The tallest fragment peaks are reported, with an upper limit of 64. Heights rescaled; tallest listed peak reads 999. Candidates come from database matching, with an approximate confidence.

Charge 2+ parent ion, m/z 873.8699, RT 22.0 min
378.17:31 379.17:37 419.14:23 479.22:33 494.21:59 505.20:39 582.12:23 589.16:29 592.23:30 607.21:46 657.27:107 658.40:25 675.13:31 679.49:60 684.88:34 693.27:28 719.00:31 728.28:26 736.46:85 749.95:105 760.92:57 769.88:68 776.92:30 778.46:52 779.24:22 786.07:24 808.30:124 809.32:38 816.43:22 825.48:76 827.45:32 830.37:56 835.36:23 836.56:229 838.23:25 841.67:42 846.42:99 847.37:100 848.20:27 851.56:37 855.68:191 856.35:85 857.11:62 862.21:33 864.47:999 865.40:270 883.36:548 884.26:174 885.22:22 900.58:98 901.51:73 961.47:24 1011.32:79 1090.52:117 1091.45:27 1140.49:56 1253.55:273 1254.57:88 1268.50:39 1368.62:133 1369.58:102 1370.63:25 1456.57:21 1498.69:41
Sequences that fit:
1. TFETKEQPEYDSTDG - 0.99
Molecular formula: C74H107N17O32 | Explained intensity: 70% | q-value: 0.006 | Protein match: Isthmin-1 (Ism1, A2ATD1) | Precursor neutral mass: 1745.725 Da | Order not shown by the fragments: T1-F2, S12-D14
Labelled peaks:
ion	m/z
b3	378.17
y4	379.17
b4	479.22
y5	494.21
b5	607.21
y6	657.27
y6 13C	658.40
b6	736.46
y13^2	749.95
b14^2	836.56
b7-18	846.42
b7-17	847.37
b7-17 13C	848.20
b7	864.47
b7 13C	865.40
y8	883.36
y8 13C	884.26
b8	961.47
y9	1011.32
b9	1090.52
b9 13C	1091.45
y10	1140.49
b10	1253.55
b10 13C	1254.57
y11	1268.50
b11	1368.62
y12	1369.58
y12 13C	1370.63
y13	1498.69

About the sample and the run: Source species: Mus musculus. The sample: material: purified recombinant protein (ISM1-His); genotype: recombinant His-tagged Ism1; method: LC-MS, 6220 time-of-flight. Protease used: trypsin. Note that fragmentation was by CID. Fragment masses are of low resolution, good to about 0.5 m/z.